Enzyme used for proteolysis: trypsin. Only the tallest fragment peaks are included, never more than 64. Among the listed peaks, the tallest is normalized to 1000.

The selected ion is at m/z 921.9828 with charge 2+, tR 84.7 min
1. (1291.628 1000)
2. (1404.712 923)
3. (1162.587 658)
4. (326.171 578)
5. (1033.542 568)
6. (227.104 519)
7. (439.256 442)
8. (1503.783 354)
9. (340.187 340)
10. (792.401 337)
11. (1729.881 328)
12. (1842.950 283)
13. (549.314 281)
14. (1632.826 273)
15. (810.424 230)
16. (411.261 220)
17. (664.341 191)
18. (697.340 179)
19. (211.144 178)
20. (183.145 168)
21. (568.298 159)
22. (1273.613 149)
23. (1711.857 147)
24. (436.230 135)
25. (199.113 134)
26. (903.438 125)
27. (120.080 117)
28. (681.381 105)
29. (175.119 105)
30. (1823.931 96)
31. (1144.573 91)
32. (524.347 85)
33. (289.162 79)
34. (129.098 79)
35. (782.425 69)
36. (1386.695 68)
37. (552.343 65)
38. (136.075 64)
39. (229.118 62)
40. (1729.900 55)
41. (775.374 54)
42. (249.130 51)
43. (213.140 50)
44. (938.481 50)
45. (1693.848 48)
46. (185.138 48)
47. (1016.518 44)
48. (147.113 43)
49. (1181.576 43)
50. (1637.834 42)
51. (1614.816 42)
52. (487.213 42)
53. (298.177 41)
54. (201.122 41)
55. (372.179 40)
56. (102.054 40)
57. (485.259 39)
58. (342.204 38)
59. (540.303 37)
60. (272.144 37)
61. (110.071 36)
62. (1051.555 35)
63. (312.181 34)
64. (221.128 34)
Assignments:
  175.119 y1 +R
  289.162 y2 +N
  436.230 y3 +F
  549.314 y4 +L
  664.341 y5 +D
  792.401 y6 +Q
  1033.542 y8 +LQ
  1162.587 y9 +E
  1291.628 y10 +E
  1404.712 y11 +L
  1503.783 y12 +V
  1632.826 y13 +E
  1729.881 y14 +P
  211.144 b2 +IP
  340.187 b3 +E
  439.256 b4 +V
  552.343 b5 +L
  681.381 b6 +E
  810.424 b7 +E
  775.374 y6-NH3
  903.438 y7-NH3
  1016.518 y8-NH3
  1144.573 y9-H2O
  1273.613 y10-H2O
  1386.695 y11-H2O
  1614.816 y13-H2O
  1711.857 y14-H2O
  411.261 a4
  524.347 a5
  782.425 a7
  1842.950 precursor
  201.122 internal EV-CO
  227.104 internal PE
  229.118 internal EV
  326.171 internal PEV
  342.204 internal EVL
  372.179 internal LEE
  485.259 internal LEEL
  568.298 internal PEVLE
  697.340 internal PEVLEE
  102.054 imm. E
  120.080 imm. F
Shortlist: {"IPEVLEELQQDLFNR": "99%"}
Modified residues: none
Elemental formula: C82H131N21O27
Share of listed intensity explained: 89%
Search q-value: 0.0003
Order not shown by the fragments: L8-Q9